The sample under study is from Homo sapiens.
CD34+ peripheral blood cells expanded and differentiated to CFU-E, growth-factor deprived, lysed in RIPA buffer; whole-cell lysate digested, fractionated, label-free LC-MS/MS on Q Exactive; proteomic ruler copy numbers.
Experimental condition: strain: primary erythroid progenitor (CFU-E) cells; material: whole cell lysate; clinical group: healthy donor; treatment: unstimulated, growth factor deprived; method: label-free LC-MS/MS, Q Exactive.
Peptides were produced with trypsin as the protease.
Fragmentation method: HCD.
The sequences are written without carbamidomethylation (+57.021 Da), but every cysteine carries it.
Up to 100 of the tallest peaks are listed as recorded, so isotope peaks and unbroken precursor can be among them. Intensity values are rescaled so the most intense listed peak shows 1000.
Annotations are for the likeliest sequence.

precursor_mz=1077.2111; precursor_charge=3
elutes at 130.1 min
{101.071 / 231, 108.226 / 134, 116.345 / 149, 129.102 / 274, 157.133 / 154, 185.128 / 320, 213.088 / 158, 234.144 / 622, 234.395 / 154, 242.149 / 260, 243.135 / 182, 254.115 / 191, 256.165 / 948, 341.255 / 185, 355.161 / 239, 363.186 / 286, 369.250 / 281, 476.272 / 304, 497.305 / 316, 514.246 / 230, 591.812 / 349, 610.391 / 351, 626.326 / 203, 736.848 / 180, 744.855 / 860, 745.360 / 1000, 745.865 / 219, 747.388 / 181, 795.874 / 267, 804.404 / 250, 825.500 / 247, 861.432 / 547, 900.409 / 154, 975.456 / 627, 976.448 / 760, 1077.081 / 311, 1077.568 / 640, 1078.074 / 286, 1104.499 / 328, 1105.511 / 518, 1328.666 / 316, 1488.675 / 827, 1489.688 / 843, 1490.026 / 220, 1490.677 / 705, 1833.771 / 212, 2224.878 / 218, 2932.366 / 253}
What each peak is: 234.144 (y(2)); 363.186 (y(3)); 476.272 (y(4)); 747.388 (y(7)); 804.404 (y(8)); 861.432 (y(9)); 976.448 (y(10)); 1105.511 (y(11)); 1489.688 (y(15)); 745.360 (y(15)++); 795.874 (y(16)++); 185.128 (b(2)); 256.165 (b(3)); 369.250 (b(4)); 497.305 (b(5)); 610.391 (b(6)); 129.102 (y(1)-H2O); 736.848 (y(15)-NH3++); 157.133 (a(2)); 341.255 (a(4)); 242.149 (internal LQ); 243.135 (internal LE); 514.246 (internal PSSLE); 101.071 (immonium Q); 745.865 (y(15)++ M+1)
Sequence: LAALQLMQQNASQLETPSSLEN[+0.9840]GGPSSLESK (high)
Mass error: +9.1 ppm; Explained intensity: 56%; Backbone bonds with an ion: 15 of 30; Protein match: Clustered mitochondria protein homolog (CLUH, O75153); Location: 623-653; Protein's organism: Homo sapiens; Measured neutral mass: 3228.611 Da; Order not fixed by the main ion series: L1-A2, M7-E15, P17-L20, P25-S27, S30-K31